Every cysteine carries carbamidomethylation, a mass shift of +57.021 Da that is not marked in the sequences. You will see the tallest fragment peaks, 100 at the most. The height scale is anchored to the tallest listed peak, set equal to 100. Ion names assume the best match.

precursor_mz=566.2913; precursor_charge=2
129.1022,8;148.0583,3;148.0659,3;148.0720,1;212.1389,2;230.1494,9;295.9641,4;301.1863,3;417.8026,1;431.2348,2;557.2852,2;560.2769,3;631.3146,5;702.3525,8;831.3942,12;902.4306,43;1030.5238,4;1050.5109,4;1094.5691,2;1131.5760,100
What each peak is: y4 (431.2348) | y5 (560.2769) | y6 (631.3146) | y7 (702.3525) | y8 (831.3942) | y9 (902.4306) | y10 (1030.5238) | b2 (230.1494) | b3 (301.1863) | b2-18 (212.1389) | prec-18(2+) (557.2852) | prec (1131.5760)
Ranked matches: {"TKAEAAEAANR": "99%"}
PTMs: none; Formula: C45H78N16O18; Calculated mass: 1130.5680 Da; Error: +0.0 ppm; Bonds covered: 7 of 10; Protein match: Guanylate-binding protein 2 (Gbp2, Q9Z0E6); Protein's organism: Mus musculus; Order taken from the database: A8-R11

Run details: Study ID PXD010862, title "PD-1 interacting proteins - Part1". The sample comes from Mus musculus. Enzymatic digestion was performed using trypsin. The peptides were measured on Orbitrap Fusion Lumos. Fragment peaks have been charge-reduced to 1+ wherever their charge could be determined.